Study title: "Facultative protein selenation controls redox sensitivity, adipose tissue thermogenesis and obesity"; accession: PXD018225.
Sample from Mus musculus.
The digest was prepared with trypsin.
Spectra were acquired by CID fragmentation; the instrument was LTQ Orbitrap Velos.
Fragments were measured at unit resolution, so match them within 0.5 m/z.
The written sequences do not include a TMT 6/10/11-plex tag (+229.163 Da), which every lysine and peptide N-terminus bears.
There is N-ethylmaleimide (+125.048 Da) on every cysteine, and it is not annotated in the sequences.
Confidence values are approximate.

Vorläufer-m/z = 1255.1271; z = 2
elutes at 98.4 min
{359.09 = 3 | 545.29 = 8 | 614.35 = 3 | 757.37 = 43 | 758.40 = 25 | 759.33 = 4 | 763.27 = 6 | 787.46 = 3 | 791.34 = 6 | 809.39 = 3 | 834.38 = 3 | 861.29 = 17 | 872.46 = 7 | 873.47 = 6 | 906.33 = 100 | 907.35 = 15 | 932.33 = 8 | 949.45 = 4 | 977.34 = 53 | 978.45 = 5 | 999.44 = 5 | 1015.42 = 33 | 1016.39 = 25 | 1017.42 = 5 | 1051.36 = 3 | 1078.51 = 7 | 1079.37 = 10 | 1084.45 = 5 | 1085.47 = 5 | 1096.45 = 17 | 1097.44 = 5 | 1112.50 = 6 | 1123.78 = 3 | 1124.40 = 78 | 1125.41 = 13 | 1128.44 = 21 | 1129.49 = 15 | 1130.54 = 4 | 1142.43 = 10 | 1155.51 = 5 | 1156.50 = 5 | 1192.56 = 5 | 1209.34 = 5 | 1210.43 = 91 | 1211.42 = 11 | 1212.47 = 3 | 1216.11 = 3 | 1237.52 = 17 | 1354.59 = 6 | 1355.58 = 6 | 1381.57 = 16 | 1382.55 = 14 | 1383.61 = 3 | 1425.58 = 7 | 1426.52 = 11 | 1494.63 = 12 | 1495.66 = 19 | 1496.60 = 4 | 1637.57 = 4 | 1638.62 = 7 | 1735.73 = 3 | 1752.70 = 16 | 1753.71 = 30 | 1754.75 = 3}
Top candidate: SELCLDLPEAPDDPAALETR (prob. 90%)
Modified residues: only the fixed ones
Species: Mus musculus
Peak identities: y7 at 757.37 | b6 at 1015.42 | y7 isotope at 758.40 | b6 isotope at 1016.39 | b7 at 1128.44 | y13 at 1381.57 | b13 at 1752.70 | b7 isotope at 1129.49 | y13 isotope at 1382.55 | y14 at 1494.63 | b10 at 1425.58 | b9 at 1354.59 | y10 at 1084.45 | y11 at 1155.51 | b12 at 1637.57 | b13-NH3 at 1735.73